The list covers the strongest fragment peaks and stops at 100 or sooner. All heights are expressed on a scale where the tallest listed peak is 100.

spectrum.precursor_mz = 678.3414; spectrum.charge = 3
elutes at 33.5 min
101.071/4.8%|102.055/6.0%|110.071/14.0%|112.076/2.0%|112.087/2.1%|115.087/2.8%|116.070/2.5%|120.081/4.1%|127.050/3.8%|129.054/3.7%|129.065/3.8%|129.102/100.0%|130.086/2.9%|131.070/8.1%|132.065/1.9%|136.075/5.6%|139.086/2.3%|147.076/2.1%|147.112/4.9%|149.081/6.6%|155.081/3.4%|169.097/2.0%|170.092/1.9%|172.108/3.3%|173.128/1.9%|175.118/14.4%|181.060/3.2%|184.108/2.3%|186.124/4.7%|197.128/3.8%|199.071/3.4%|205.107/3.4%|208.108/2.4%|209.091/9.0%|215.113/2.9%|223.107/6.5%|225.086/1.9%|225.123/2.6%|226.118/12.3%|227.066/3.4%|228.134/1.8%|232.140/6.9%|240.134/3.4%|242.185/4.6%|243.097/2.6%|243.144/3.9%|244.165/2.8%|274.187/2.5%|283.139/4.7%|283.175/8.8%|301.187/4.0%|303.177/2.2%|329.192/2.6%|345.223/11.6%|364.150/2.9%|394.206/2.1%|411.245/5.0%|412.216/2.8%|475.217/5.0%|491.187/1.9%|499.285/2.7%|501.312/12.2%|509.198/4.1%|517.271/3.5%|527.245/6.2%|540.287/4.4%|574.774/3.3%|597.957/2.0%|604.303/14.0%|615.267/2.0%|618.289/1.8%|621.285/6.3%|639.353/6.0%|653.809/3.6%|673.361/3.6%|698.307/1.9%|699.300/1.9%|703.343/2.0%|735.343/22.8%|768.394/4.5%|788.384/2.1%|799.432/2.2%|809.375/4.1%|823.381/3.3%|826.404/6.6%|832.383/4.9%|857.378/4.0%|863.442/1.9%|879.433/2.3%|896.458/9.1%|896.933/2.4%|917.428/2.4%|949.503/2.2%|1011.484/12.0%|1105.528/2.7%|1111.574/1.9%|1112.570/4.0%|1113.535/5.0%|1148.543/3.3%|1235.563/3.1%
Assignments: 101.071 (a2+), 102.055 (imm. E), 110.071 (imm. H), 112.087 (imm. R-NH3), 129.065 (b2+), 175.118 (y1+), 274.187 (y2+), 411.245 (y3+), 499.285 (b5+), 540.287 (y4+), 574.774 (y9++), 597.957 (y15+++), 618.289 (y10++), 639.353 (y5+), 653.809 (y11++), 703.343 (y12++), 768.394 (y6+), 823.381 (y14-H2O++), 832.383 (y14++), 879.433 (y7-NH3+), 896.458 (y7+), 1011.484 (y8+), 1148.543 (y9+), 1235.563 (y10+)
Proposed peptide: GALKEEVASHDQEVEHVR
Estimated confidence: 0.99
Modifications: none
Molecular formula: C85H137N27O31
Monoisotopic mass: 2031.9974 Da
Precursor mass error: +2.5 ppm
Explained intensity: 22%
Source protein: Cingulin (Cgn, P59242)
Precursor neutral mass: 2032.002 Da

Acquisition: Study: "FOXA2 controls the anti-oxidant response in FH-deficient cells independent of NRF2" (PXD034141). Sample from Mus musculus. Sample conditions: strain: Fh1fl/fl cell line; material: cells; genotype: wild type (Fh1 floxed); time: 48 hours culture; extract: RIME immunoprecipitation, on-bead tryptic digest. Proteolytic enzyme: trypsin. Run on Q Exactive HF, fragmented with HCD.